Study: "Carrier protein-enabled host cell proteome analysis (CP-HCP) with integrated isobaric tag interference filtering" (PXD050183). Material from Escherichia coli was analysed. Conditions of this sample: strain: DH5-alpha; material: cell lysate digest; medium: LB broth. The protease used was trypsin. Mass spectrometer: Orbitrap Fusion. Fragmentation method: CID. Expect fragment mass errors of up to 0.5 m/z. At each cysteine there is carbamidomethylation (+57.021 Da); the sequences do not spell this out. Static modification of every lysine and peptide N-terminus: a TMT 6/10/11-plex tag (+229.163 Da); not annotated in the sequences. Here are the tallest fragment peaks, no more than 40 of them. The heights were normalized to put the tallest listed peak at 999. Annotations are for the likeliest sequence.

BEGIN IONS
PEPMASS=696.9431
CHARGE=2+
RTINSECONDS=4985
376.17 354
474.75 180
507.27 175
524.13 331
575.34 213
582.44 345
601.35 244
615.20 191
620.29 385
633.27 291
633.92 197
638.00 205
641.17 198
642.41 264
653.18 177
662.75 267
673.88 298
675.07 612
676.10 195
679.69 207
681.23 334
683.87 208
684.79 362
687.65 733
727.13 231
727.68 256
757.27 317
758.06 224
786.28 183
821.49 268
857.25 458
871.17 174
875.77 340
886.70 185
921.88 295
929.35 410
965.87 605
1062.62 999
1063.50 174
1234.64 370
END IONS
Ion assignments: 376.17 = y1; 507.27 = y2; 620.29 = y3; 965.87 = y6; 1062.62 = y7; 886.70 = b6; 687.65 = precursor-H2O++; 1063.50 = y7 13C
Suggested sequence: TPVVFIMK 95%
Molecular formula: C61[13C]8H115N11[15N]2O14S; Calculated mass: 1391.8616 Da; Mass error: +7.2 ppm; Intensity explained: 29%; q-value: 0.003; Order not fixed by the main ion series: V3-F5